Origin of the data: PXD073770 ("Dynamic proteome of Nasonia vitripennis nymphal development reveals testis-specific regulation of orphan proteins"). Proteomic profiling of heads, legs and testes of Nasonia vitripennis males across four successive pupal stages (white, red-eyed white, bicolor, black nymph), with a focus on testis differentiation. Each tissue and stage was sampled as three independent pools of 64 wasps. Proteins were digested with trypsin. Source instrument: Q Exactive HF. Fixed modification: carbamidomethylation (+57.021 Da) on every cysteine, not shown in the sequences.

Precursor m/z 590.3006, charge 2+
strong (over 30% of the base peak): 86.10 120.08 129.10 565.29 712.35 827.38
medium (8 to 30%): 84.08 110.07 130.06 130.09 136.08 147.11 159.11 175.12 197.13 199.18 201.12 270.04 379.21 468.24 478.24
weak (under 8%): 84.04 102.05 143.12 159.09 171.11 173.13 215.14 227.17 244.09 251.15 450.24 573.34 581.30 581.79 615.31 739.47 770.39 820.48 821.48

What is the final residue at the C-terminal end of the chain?
R, that is, arginine.

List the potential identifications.
[Gln->pyro-Glu]-QIKDFWGFR, secure

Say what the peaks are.
y1: 175.12
y3: 379.21
y4: 565.29
y5: 712.35
y6: 827.38
y7++: 478.24
b4: 468.24
b5: 615.31
b4-H2O: 450.24
a1: 84.04
a2: 197.13
p-H2O++: 581.30
p-NH3++: 581.79
imm. K-NH3: 84.08
imm. L/I: 86.10
imm. F: 120.08
imm. W: 159.09

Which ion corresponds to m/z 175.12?
The ion y1 gives the peak at m/z 175.12; it corresponds to the last residue (R), charge 1+.

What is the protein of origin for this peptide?
Beta-ureidopropionase (100114526, A0A7M7G229), residues 353 to 361.

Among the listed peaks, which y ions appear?
y1, y3, y4, y5, y6 and y7.

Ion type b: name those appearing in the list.
b4 and b5.